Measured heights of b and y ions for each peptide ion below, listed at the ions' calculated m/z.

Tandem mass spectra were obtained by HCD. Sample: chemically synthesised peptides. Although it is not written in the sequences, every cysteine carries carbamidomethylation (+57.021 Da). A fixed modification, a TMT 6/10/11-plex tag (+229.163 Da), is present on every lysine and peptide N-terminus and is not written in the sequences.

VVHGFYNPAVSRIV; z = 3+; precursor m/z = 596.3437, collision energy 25
283.187	8	b3(2+)
311.697	29	b4(2+)
371.235	67	y7(2+)
385.232	42	b5(2+)
387.271	1	y3
428.256	6	y8(2+)
428.307	4	b2
466.763	35	b6(2+)
474.303	10	y4
509.788	18	y9(2+)
523.785	100	b7(2+)
565.366	9	b3
572.311	8	b8(2+)
573.372	14	y5
607.830	11	b9(2+)
622.387	5	b4
644.409	10	y6
657.364	3	b10(2+)
741.462	55	y7
769.456	5	b5
855.505	14	y8
932.519	3	b6
1018.568	6	y9
1046.562	7	b7
1222.658	1	y11

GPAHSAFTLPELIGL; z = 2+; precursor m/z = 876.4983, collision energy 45
132.102	2	y1
189.123	6	y2
287.192	18	b1
384.244	6	b2
449.243	28	b7(2+)
455.282	100	b3
499.766	8	b8(2+)
556.309	2	b9(2+)
592.340	52	b4
649.361	2	y12(2+)
679.372	32	b5
750.410	26	b6
897.478	18	b7
998.526	8	b8
1111.610	2	b9

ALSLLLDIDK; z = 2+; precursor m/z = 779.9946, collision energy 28
376.276	100	y1
604.387	33	y3
727.492	33	b5
955.603	67	b7
1183.714	33	b9

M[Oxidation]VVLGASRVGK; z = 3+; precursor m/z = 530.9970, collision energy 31
266.686	7	y3(2+)
344.737	8	y4(2+)
376.276	19	y1
377.206	20	b1
388.253	6	y5(2+)
423.772	4	y6(2+)
433.297	100	y2
452.282	16	y7(2+)
476.274	13	b2
530.313	88	b8(2+)
532.366	75	y3
558.359	38	y9(2+)
575.342	21	b3
579.847	2	b9(2+)
607.893	67	y10(2+)
688.427	18	b4
745.448	20	b5
816.485	15	b6
903.557	7	y7
1016.641	4	y8

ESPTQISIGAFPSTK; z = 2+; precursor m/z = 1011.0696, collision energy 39
359.213	48	b1
376.276	31	y1
446.245	46	b2
477.323	19	y2
543.298	2	b3
564.355	6	y3
644.345	13	b4
661.408	100	y4
772.404	40	b5
808.477	22	y5
879.514	6	y6
885.488	19	b6
936.535	24	y7
972.520	18	b7
1049.619	7	y8
1085.604	6	b8
1136.651	14	y9
1142.625	10	b9
1213.663	11	b10
1249.735	4	y10
1360.731	8	b11
1377.794	1	y11
1575.894	2	y13

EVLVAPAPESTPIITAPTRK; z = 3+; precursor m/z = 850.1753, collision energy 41
359.213	63	b1
365.742	3	y4(2+)
376.276	16	y1
401.261	3	y5(2+)
451.785	2	y6(2+)
458.281	76	b2
508.327	3	y7(2+)
532.377	1	y2
564.869	1	y8(2+)
571.365	100	b3
613.395	27	y9(2+)
663.919	3	y10(2+)
670.434	74	b4
707.435	6	y11(2+)
730.477	11	y4
741.471	65	b5
771.956	1	y12(2+)
801.514	8	y5
820.483	18	y13(2+)
838.524	4	b6
856.001	2	y14(2+)
902.562	15	y6
904.528	5	y15(2+)
909.561	20	b7
940.046	2	y16(2+)
1015.646	9	y7
1128.730	3	y8
1225.783	29	y9
1326.831	2	y10
1413.863	5	y11
1542.905	1	y12
1639.958	3	y13
1808.048	1	y15

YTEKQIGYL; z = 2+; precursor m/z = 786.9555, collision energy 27
295.165	3	y2
352.187	1	y3
393.234	14	b1
465.271	2	y4
490.794	8	b4(2+)
494.281	4	b2
554.824	36	b5(2+)
593.329	2	y5
611.366	89	b6(2+)
623.324	10	b3
639.877	51	b7(2+)
721.408	100	b8(2+)
950.587	7	y6
980.582	2	b4
1079.630	3	y7
1108.640	2	b5
1180.677	8	y8

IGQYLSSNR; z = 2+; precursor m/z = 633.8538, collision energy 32
175.119	47	y1
289.162	6	y2
343.254	44	b1
376.194	6	y3
400.276	14	b2
463.226	15	y4
528.334	39	b3
576.310	10	y5
691.398	57	b4
739.373	16	y6
804.482	47	b5
891.514	27	b6
924.453	100	y8
978.546	12	b7
1092.589	30	b8

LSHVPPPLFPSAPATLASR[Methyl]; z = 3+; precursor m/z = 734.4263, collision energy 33
189.135	3	y1
284.176	6	b3(2+)
333.710	17	b4(2+)
343.254	4	b1
347.204	1	y3
365.216	7	y7(2+)
382.237	22	b5(2+)
400.735	3	y8(2+)
430.286	5	b2
430.763	9	b6(2+)
460.288	1	y4
479.290	2	b7(2+)
492.777	17	y10(2+)
535.832	13	b8(2+)
561.336	3	y5
566.311	8	y11(2+)
567.345	44	b3
609.366	8	b9(2+)
632.373	2	y6
666.414	100	b4
671.380	4	y13(2+)
719.906	33	y14(2+)
729.425	33	y7
763.466	4	b5
768.433	40	y15(2+)
800.462	6	y8
887.495	9	y9
984.547	48	y10
1070.656	3	b8
1131.616	8	y11
1217.724	4	b9
1244.700	2	y12
1341.753	9	y13
1438.805	4	y14

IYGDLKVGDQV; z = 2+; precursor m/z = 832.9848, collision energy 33
343.254	25	b1
506.318	11	b2
563.339	3	b3
574.858	17	b6(2+)
624.392	15	b7(2+)
652.903	5	b8(2+)
678.366	27	b4
710.416	100	b9(2+)
774.445	18	b10(2+)
791.450	4	b5
874.520	5	y6
987.604	16	y7
1102.631	2	y8
1148.708	2	b6
1159.652	7	y9
1322.715	13	y10

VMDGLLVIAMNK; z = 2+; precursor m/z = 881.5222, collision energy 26
329.239	35	b1
376.276	40	y1
490.319	50	y2
575.306	100	b3
621.359	43	y3
692.396	45	y4
745.412	30	b5
805.480	45	y5
858.496	40	b6
904.549	40	y6
957.564	48	b7
1017.633	25	y7
1070.648	40	b8
1141.685	27	b9
1187.738	100	y9
1272.726	20	b10
1302.765	15	y10
1433.806	40	y11

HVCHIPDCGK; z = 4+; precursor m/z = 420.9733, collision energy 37
184.118	3	b1(2+)
188.642	4	y1(2+)
217.152	2	y2(2+)
255.134	5	b4(3+)
297.168	3	y3(2+)
313.668	12	b3(2+)
363.522	5	b7(3+)
367.229	33	b1
376.276	63	y1
382.197	83	b4(2+)
403.207	4	y5(2+)
433.297	100	y2
438.739	14	b5(2+)
466.298	35	b2
544.779	5	b7(2+)
593.328	26	y3
626.328	77	b3
708.355	15	y4
763.387	40	b4
805.408	4	y5
876.471	4	b5

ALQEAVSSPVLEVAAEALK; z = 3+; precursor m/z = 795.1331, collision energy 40
301.207	4	b1
376.276	100	y1
414.291	8	b2
489.360	76	y2
542.350	10	b3
560.397	62	y3
671.393	31	b4
689.440	41	y4
742.430	58	b5
760.477	48	y5
831.514	44	y6
841.498	62	b6
928.530	28	b7
930.582	10	y7
985.554	1	y17(2+)
1015.562	47	b8
1059.625	7	y8
1172.709	3	y9
1211.683	22	b10
1324.767	3	b11
1368.830	1	y11
1453.810	3	b12